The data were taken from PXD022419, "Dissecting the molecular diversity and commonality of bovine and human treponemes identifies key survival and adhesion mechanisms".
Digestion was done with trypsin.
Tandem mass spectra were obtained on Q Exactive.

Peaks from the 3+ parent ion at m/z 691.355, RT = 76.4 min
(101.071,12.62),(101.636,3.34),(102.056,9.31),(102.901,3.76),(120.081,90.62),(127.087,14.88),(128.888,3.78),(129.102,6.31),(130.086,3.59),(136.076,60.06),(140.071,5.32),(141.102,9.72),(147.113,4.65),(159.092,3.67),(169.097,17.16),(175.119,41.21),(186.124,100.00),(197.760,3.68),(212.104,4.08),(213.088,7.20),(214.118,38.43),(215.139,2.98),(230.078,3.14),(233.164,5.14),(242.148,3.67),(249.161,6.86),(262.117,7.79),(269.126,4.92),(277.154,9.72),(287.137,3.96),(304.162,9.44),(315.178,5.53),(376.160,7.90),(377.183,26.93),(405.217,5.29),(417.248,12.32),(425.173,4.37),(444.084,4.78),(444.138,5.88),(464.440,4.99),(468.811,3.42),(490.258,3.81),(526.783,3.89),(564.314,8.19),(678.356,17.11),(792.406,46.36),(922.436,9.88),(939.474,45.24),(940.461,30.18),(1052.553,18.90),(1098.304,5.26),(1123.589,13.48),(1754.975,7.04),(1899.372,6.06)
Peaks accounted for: 175.119 (y1); 304.162 (y2); 417.248 (y3); 564.314 (y4); 678.356 (y5); 792.406 (y6); 939.474 (y7); 1052.553 (y8); 526.783 (y8++); 1123.589 (y9); 214.118 (b2); 377.183 (b3); 287.137 (y2-NH3); 922.436 (y7-NH3); 186.124 (a2); 242.148 (internal LQ); 249.161 (internal YL-CO); 262.117 (internal FN); 277.154 (internal YL); 376.160 (internal FNN); 101.071 (imm. Q); 102.056 (imm. E); 120.081 (imm. F); 136.076 (imm. Y)
Candidate: NVYLQTETALFNNFIER - firm
Modifications: none | Calculated monoisotopic mass: 2071.0375 Da | Bonds covered: 11 of 16 | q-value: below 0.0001